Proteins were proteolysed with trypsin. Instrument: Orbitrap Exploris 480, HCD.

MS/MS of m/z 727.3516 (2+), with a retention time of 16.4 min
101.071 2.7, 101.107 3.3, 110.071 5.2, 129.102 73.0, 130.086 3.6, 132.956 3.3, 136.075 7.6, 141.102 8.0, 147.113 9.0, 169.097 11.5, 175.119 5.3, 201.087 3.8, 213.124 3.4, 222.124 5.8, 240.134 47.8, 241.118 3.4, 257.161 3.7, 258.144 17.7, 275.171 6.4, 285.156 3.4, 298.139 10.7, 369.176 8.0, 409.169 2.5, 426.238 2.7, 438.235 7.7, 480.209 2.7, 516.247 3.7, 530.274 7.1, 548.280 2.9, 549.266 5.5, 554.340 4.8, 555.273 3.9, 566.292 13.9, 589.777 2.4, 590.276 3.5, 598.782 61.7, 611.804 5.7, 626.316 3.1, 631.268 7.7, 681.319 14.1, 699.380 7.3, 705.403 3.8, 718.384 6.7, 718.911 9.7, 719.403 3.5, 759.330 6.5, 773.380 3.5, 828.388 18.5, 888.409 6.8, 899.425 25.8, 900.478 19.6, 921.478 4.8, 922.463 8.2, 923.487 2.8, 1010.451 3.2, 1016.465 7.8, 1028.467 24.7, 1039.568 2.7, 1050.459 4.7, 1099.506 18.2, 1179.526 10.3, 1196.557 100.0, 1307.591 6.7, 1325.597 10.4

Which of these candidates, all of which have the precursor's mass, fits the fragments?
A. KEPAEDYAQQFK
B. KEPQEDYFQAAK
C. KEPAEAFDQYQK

C, KEPAEAFDQYQK. For the b and y ions, the match counts are 11 for A, 7 for B and 21 for C.

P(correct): 0.99
Annotated peaks: 101.07 is Q immonium; 101.11 is a1; 129.10 is y1-H2O; 130.09 is y1-NH3; 136.08 is Y immonium; 141.10 is internal-PA-CO; 147.11 is y1; 169.10 is internal-PA; 201.09 is internal-AE; 240.13 is b2-H2O; 241.12 is b2-NH3; 257.16 is y2-H2O; 258.14 is b2; 275.17 is y2; 298.14 is internal-EPA; 369.18 is internal-PAEA; 426.24 is b4; 438.24 is y3; 516.25 is internal-PAEAF; 548.28 is y4-H2O; 549.27 is y4-NH3; 555.27 is b5; 566.29 is y4; 589.78 is y10-H2O^2; 590.28 is y10-H2O^2 isotope; 598.78 is y10^2; 626.32 is b6; 631.27 is internal-PAEAFD; 681.32 is y5; 773.38 is b7; 828.39 is y6; 888.41 is b8; 899.43 is y7; 1010.45 is y8-H2O; 1016.47 is b9; 1028.47 is y8; 1099.51 is y9; 1179.53 is b10; 1196.56 is y10; 1307.59 is b11; 1325.60 is y11